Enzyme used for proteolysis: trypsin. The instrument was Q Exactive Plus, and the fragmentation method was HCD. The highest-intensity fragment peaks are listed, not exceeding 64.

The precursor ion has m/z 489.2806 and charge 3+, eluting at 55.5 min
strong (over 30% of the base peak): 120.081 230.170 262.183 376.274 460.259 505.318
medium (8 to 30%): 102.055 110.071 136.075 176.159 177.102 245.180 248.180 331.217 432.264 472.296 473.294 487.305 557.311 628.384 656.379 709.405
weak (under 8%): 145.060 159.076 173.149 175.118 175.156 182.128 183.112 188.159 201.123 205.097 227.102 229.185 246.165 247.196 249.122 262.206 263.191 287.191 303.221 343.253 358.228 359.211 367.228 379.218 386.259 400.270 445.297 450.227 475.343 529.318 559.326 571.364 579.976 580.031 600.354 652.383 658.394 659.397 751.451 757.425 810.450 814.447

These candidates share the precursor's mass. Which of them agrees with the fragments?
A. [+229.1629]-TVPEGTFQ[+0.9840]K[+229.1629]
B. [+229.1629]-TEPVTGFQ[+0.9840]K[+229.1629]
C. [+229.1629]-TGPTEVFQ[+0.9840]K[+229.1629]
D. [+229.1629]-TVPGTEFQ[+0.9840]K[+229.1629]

Final answer: B, [+229.1629]-TEPVTGFQ[+0.9840]K[+229.1629]. Match counts for b and y ions: 7 for A, 11 for B, 6 for C and 5 for D.

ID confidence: firm, 99%
Fragment assignments: [(102.055, "imm E"), (120.081, "imm F"), (159.076, "int TG"), (177.102, "int GF-CO"), (183.112, "int VT-H2O"), (201.123, "int VT"), (205.097, "int GF"), (227.102, "int EP"), (230.170, "tag ion"), (303.221, "a1"), (331.217, "b1"), (376.274, "y1"), (432.264, "a2"), (460.259, "b2"), (487.305, "y2-H2O"), (505.318, "y2"), (529.318, "a3"), (557.311, "b3"), (628.384, "a4"), (652.383, "y3"), (656.379, "b4"), (709.405, "y4"), (757.425, "b5"), (810.450, "y5"), (814.447, "b6")]